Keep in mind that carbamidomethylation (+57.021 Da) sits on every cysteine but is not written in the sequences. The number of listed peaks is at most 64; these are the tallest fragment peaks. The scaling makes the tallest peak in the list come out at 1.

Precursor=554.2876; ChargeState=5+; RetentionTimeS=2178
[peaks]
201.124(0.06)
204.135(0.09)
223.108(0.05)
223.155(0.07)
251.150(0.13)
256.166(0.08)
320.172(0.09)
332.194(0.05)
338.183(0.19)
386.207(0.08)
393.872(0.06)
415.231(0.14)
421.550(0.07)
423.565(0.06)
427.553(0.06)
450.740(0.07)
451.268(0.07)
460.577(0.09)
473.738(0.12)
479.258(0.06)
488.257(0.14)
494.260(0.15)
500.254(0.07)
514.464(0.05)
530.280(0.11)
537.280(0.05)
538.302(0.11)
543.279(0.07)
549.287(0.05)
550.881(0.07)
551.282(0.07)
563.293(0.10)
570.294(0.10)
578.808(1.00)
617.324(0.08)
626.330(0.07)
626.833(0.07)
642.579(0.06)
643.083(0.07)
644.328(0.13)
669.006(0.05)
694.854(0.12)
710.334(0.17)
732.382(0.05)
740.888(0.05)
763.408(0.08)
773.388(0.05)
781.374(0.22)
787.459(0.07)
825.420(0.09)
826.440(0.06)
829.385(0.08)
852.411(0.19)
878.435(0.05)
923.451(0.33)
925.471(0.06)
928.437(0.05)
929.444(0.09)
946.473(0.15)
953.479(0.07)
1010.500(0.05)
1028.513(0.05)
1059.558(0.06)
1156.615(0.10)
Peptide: SLHLSPQHITHQTMPIGQRGSEQGK
Est. probability: 0.99
Modified residues: none; Calculated mass: 2766.3984 Da; Matched intensity: 58%; Backbone bonds with an ion: 14 of 24; Source protein: Zinc finger protein 62 homolog (ZFP62, Q8NB50); Residues: 93-117; Observed mass: 2766.402 Da; Order not shown by the fragments: S1-L2, P6-Q7, I9-H11, G17-E22, G24-K25
Peak assignments:
201.124	b2
204.135	y2
223.155	internal LH-CO
251.150	internal LH
320.172	b3-H2O
332.194	y3
338.183	b3
386.207	y11³⁺
450.740	b8²⁺
451.268	b4
460.577	b12³⁺
473.738	y9²⁺
494.260	b13³⁺
530.280	y10²⁺
538.302	b5
549.287	b10-NH3²⁺
550.881	prec-NH3⁵⁺
570.294	b15³⁺
578.808	y11²⁺
617.324	b11-H2O²⁺
626.330	b11²⁺
626.833	b11²⁺ M+1
644.328	y12²⁺
669.006	y18³⁺
694.854	y13²⁺
732.382	b13-NH3²⁺
740.888	b13²⁺
763.408	b7
925.471	y17-H2O²⁺
929.444	y9-NH3
946.473	y9
1059.558	y10
1156.615	y11

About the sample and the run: The origin of the sample is Homo sapiens. The sample: strain: U2OS; treatment: untreated; time: 0 h; extract: His10-SUMO-2 conjugate purification (denaturing). Cleaved with trypsin. Which fragmentation method? HCD.